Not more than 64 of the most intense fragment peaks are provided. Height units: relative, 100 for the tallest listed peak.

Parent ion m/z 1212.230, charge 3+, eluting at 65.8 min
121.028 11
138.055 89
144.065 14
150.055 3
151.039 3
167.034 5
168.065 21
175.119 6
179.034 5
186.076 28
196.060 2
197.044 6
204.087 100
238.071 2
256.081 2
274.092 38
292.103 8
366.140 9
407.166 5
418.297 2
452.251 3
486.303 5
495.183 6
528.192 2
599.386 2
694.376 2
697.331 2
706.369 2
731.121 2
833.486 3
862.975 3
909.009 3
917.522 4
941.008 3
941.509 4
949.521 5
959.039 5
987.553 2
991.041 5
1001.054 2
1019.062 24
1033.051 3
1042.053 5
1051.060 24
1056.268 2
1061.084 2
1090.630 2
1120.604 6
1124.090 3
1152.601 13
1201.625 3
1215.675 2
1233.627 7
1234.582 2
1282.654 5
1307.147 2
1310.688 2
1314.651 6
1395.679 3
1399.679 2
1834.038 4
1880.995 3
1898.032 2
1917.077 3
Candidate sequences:
  [+304.2071]-M[+15.9949]IEN[+1735.6293]GSLSFLPTLR selected as M+1 90%
Modifications: a TMTpro tag on the N-terminus, oxidation on M1 and an N-glycan of composition HexNAc4Hex3Fuc1NeuAc1 on N4; Chemical formula: C145[13C]7H250N24[15N]2O72S; Explained intensity: 69%; Cleavages seen: 7 of 13; Source protein: Biglycan (BGN, P21810); Location: 267-280; Protein's organism: Homo sapiens; Precursor neutral mass: 3633.668 Da (M+1 peak)
Annotation:
121.028 11 unknown
138.055 89 HexNAc fragment
144.065 14 HexNAc fragment
150.055 3 unknown
151.039 3 unknown
167.034 5 unknown
168.065 21 HexNAc-2H2O
175.119 6 y_1
179.034 5 unknown
186.076 28 HexNAc-H2O
196.060 2 unknown
197.044 6 unknown
204.087 100 HexNAc
238.071 2 unknown
256.081 2 unknown
274.092 38 NeuAc-H2O
292.103 8 NeuAc
366.140 9 HexHexNAc
407.166 5 unknown
418.297 2 unknown
452.251 3 b_1
486.303 5 y_4
495.183 6 unknown
528.192 2 Hex2HexNAc
599.386 2 y_5
694.376 2 b_3
697.331 2 unknown
706.369 2 unknown
731.121 2 unknown
833.486 3 y_7
862.975 3 unknown
909.009 3 unknown
917.522 4 unknown
941.008 3 unknown
941.509 4 unknown
949.521 5 Y0(2+)
959.039 5 unknown
987.553 2 unknown
991.041 5 unknown
1001.054 2 unknown
1019.062 24 unknown
1033.051 3 unknown
1042.053 5 unknown
1051.060 24 Y1(2+)
1056.268 2 unknown
1061.084 2 unknown
1090.630 2 y_10
1120.604 6 unknown
1124.090 3 Y1+Fuc(2+)
1152.601 13 unknown
1201.625 3 unknown
1215.675 2 unknown
1233.627 7 Y3(2+)
1234.582 2 unknown
1282.654 5 unknown
1307.147 2 unknown
1310.688 2 unknown
1314.651 6 Y4(2+)
1395.679 3 Y5(2+)
1399.679 2 unknown
1834.038 4 unknown
1880.995 3 unknown
1898.032 2 Y0
1917.077 3 unknown

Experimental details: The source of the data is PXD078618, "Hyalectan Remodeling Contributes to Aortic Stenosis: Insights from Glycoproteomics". The sample under study is from Homo sapiens. Sample details: material: aortic valve leaflet; extract: guanidine HCl extract, glycopeptide enriched (HILIC-Z); multiplexed groups: control valve, noncalcified and calcified regions of diseased valve, pooled reference. Enzyme used for proteolysis: trypsin. Instrument: Orbitrap Ascend (fragmentation by HCD).